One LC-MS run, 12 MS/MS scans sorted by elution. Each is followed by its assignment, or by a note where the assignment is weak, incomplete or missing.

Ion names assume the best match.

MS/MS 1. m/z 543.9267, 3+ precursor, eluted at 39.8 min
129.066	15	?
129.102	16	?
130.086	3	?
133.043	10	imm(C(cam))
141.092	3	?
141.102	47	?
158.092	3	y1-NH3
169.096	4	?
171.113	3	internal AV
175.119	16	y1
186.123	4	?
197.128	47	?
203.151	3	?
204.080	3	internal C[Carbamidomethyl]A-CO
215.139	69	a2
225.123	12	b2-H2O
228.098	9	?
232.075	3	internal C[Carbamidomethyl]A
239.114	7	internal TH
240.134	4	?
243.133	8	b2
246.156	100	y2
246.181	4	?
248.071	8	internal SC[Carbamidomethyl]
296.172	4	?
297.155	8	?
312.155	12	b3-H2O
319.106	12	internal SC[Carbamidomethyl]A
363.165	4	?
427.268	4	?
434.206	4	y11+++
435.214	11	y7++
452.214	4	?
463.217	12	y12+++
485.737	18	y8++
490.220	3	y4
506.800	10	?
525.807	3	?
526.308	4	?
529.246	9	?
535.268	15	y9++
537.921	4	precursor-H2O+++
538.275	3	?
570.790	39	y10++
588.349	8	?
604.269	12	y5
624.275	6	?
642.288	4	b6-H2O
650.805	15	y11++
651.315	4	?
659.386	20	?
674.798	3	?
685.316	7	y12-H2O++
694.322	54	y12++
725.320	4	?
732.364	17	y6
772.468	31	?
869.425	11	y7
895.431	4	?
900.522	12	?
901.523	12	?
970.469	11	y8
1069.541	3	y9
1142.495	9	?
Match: EISC[Carbamidomethyl]AVTHKNEDAR
Reliability: confident
Alternatives: nothing close
Explained intensity: 61%

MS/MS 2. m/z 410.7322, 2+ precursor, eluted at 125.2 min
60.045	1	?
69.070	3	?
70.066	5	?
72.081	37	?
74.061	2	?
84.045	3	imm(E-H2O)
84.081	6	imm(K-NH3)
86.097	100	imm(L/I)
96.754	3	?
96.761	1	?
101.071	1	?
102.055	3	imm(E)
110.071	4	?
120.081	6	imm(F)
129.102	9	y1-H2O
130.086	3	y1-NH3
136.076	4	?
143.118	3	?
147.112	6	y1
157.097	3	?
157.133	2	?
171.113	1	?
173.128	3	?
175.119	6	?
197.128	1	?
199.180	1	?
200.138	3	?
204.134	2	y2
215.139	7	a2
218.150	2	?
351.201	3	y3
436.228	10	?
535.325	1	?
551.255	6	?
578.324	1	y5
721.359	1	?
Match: LENLFGK
Reliability: likely
Alternatives: nothing close

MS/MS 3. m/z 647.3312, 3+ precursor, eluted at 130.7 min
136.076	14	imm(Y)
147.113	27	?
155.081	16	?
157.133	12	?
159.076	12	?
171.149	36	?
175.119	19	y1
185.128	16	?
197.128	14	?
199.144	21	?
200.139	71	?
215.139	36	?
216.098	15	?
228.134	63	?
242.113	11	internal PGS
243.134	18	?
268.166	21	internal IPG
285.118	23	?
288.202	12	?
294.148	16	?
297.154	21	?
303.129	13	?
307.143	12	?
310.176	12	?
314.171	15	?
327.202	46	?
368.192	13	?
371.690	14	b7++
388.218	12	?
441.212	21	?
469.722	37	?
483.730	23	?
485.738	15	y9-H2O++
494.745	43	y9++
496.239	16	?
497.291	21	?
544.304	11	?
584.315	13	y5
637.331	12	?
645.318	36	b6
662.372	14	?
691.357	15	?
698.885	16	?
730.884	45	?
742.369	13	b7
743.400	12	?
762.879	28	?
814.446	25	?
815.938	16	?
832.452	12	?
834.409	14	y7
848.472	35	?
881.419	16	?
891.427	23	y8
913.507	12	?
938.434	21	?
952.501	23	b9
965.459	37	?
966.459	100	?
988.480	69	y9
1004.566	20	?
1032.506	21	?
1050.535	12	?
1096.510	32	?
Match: SDLKSNPPIPGSYSPQPR
Reliability: probable
Alternatives: nothing close
Explained intensity: 22%
Probable co-eluting peptide: VVSAGPM[Oxidation]GYELR, charge 2, m/z 647.83; its peaks: 199.144 (b2), 288.202 (y2), 637.331 (y5), 881.419 (y7), 938.434 (y8), 1096.510 (y10)

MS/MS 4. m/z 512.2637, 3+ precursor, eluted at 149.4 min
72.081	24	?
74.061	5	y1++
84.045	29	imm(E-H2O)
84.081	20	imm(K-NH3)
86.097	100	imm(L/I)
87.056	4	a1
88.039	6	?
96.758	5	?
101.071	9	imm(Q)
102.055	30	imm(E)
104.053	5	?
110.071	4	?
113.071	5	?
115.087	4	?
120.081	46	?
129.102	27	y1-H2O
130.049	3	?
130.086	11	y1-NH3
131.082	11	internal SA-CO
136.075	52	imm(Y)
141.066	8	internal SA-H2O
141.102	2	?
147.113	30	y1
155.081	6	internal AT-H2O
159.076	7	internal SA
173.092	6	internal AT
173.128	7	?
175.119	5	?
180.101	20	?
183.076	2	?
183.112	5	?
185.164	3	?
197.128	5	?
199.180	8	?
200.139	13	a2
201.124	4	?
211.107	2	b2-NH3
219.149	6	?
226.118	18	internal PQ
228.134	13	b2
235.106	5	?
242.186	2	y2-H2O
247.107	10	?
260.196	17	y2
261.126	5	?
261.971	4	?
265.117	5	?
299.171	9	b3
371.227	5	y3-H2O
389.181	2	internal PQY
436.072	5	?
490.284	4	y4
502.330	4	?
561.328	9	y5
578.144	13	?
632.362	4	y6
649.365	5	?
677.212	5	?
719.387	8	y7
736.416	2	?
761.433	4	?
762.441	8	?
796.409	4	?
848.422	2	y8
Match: NLAPQYESAATELK
Reliability: confident
Alternatives: nothing close
Explained intensity: 65%

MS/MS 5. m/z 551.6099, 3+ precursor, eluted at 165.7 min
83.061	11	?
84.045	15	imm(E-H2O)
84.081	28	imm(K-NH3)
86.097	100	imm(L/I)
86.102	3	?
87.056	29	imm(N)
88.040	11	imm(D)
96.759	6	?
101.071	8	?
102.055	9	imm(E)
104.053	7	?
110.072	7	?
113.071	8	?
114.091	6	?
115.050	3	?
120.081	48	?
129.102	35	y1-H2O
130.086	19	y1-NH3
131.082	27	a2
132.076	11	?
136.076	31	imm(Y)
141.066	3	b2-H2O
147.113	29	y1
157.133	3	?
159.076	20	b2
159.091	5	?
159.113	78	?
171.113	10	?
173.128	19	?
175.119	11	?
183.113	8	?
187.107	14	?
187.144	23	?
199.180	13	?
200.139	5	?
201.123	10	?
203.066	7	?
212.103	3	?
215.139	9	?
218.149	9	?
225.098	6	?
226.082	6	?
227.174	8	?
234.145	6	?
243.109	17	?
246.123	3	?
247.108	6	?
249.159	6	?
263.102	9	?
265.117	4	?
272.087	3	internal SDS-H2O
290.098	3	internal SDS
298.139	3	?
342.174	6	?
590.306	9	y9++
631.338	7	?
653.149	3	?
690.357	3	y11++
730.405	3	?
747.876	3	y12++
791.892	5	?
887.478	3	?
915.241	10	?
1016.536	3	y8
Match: ASDSLYENLDRLEK
Reliability: probable
Alternatives: nothing close
Explained intensity: 45%

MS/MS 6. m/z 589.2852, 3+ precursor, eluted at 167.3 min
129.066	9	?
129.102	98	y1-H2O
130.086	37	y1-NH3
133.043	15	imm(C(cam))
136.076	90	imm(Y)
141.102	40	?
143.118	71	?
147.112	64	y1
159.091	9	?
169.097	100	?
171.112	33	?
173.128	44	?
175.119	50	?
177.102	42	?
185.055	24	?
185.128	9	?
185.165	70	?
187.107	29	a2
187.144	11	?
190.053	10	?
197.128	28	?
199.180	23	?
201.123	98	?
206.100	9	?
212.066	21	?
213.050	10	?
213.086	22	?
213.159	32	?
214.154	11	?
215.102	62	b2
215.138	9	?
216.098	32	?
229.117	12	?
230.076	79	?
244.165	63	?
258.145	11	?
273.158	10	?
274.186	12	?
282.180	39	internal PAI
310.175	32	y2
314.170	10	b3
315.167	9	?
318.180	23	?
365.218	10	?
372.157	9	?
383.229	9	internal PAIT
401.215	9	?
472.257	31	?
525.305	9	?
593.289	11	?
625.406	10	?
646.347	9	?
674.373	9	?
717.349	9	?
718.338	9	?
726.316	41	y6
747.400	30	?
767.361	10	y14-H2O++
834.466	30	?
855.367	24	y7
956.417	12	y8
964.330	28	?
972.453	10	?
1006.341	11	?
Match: VDVPAITNTEC[Carbamidomethyl]NAAYK
Reliability: probable
Alternatives: nothing close
Explained intensity: 31%

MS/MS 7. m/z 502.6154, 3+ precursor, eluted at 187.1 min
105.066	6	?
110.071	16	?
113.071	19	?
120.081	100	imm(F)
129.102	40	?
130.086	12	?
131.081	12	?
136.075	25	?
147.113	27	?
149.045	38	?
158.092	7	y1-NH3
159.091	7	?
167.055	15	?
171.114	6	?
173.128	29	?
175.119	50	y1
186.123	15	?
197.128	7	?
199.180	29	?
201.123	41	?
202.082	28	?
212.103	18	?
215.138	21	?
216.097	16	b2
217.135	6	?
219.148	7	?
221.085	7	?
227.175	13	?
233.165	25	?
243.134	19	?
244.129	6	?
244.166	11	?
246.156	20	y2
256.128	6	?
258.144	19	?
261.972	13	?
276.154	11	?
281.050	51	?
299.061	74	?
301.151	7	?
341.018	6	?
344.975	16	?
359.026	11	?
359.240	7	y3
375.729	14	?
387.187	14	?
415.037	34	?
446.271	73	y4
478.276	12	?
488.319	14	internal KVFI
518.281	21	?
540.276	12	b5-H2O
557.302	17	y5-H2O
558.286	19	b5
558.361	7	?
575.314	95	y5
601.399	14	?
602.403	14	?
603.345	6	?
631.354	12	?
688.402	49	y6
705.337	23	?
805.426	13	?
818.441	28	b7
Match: SQDKVFIIESIAR
Reliability: confident
Alternatives: nothing close
Explained intensity: 36%

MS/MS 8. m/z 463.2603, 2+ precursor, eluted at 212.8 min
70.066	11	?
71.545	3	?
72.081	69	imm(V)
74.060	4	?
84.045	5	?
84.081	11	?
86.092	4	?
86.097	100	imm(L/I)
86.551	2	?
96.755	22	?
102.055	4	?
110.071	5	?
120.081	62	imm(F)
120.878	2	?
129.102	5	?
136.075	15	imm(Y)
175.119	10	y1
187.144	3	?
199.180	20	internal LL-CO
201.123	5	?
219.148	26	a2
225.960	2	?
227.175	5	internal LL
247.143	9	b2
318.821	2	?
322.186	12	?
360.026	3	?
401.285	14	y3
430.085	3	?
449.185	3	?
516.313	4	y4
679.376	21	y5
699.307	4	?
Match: VFYDLLR
Reliability: probable
Alternatives: nothing close
Explained intensity: 76%

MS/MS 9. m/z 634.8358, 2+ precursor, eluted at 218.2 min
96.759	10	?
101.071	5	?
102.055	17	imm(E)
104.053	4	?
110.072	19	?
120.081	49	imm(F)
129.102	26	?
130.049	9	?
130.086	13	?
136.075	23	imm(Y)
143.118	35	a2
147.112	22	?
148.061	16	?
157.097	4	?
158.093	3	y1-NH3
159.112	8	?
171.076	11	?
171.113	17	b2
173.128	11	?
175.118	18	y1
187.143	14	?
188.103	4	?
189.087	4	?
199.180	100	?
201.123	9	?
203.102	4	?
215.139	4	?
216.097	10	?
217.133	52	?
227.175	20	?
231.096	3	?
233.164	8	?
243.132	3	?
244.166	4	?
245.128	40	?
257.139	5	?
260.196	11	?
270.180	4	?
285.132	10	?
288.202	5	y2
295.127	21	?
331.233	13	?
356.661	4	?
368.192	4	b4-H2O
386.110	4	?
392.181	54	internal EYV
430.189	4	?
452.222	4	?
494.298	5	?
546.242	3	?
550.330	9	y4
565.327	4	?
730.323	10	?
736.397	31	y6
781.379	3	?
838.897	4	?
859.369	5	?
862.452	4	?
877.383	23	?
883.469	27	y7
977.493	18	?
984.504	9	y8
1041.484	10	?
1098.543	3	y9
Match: GLNTFGEYVIR
Reliability: confident
Alternatives: nothing close
Explained intensity: 33%

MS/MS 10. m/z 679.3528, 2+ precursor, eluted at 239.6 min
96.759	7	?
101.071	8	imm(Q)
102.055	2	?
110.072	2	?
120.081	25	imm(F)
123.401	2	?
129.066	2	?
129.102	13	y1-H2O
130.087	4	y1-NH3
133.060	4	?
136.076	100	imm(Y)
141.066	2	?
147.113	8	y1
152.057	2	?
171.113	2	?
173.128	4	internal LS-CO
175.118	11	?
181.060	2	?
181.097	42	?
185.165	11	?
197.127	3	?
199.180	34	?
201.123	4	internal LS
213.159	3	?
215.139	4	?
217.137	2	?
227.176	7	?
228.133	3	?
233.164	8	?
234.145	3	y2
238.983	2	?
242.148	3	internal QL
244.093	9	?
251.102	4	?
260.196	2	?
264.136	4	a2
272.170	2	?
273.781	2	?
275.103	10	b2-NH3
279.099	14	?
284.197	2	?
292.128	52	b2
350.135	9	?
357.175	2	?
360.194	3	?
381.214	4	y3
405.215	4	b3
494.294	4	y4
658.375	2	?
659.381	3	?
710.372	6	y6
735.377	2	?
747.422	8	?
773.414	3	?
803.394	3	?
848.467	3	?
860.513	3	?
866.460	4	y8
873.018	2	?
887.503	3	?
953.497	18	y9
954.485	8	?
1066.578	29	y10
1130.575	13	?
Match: YQLSGVTDIFSK
Reliability: confident
Alternatives: nothing close
Explained intensity: 54%

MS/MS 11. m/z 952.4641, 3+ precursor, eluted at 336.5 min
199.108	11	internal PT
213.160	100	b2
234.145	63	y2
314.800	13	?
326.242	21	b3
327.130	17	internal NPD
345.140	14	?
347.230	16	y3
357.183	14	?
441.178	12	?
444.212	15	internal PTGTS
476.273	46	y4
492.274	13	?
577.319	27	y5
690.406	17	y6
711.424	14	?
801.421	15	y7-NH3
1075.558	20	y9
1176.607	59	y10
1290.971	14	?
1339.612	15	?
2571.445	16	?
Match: VLIFC[Carbamidomethyl]NPDNPTGTSYTEQQLTELSK
Reliability: probable
Alternatives: nothing close
Explained intensity: 77%

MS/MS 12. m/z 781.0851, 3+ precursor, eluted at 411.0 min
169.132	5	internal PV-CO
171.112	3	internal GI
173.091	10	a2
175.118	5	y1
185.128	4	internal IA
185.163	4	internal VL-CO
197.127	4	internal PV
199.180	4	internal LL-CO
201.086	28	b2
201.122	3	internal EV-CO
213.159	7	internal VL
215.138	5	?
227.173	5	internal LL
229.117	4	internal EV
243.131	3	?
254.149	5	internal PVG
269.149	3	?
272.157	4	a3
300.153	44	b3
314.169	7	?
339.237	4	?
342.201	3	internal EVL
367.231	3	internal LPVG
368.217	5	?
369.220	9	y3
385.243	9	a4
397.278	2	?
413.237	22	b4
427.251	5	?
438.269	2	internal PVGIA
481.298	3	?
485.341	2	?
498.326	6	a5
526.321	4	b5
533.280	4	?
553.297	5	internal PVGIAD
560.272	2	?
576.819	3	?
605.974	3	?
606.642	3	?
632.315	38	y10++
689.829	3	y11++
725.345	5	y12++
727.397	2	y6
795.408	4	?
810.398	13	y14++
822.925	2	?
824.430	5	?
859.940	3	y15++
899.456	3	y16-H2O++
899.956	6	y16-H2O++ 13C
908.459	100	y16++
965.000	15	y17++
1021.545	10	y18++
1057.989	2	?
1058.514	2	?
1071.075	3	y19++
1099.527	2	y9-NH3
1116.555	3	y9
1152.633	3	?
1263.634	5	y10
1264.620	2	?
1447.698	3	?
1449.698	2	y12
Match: AEVLLPVGIADFPYEMARPPR
Reliability: confident
Alternatives: nothing close
Explained intensity: 84%

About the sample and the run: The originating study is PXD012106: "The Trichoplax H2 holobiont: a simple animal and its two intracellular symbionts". The sample derives from Trichoplax sp. H2. Sample details: material: whole animals. Cleavage enzyme: trypsin. Acquired on Q Exactive with HCD.